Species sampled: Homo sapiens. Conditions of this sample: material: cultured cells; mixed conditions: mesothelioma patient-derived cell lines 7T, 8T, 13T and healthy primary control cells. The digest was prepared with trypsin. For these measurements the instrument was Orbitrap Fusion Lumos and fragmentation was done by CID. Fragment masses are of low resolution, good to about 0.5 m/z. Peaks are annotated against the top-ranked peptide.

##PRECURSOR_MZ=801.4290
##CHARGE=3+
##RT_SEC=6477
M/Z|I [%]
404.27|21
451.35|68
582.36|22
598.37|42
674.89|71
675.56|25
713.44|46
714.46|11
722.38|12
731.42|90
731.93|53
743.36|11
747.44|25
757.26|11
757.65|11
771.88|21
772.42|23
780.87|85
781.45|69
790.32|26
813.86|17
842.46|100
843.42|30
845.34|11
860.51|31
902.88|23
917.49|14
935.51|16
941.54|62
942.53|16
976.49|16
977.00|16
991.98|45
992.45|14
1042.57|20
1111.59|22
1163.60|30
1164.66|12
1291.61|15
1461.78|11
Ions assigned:
- 451.35: y1
- 598.37: y2
- 713.44: y3
- 842.46: y4
- 941.54: y5
- 1111.59: y7
- 743.36: y10 2+
- 747.44: b4
- 860.51: b5
- 917.49: b6
- 1163.60: b8
- 582.36: b8 2+
- 1291.61: b9
- 674.89: b10 2+
- 1461.78: b11
- 731.42: b11 2+
- 780.87: b12 2+
- 845.34: b13 2+
- 902.88: b14 2+
- 976.49: b15 2+
- 722.38: b11-H2O 2+
- 771.88: y11 2+ or b12-H2O 2+
- 714.46: y3 iso1
- 843.42: y4 iso1
- 942.53: y5 iso1
- 1164.66: b8 iso1
Leading candidate: (tmtpro)-LEAELGN(deam)MQGLVEDFK(tmtpro) 95%
PTMs: a TMTpro tag on the N-terminus, deamidation on N7 and a TMTpro tag on K16; Molecular formula: C94[13C]14H174N20[15N]4O34S; Monoisotopic mass: 2401.2696 Da; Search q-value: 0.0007; Source protein: Keratin, type II cytoskeletal 8 (KRT8, P05787); Protein positions: 161-176; Protein's organism: Homo sapiens; Measured neutral mass: 2401.265 Da; Order not fixed by the main ion series: L1-E4, N7-M8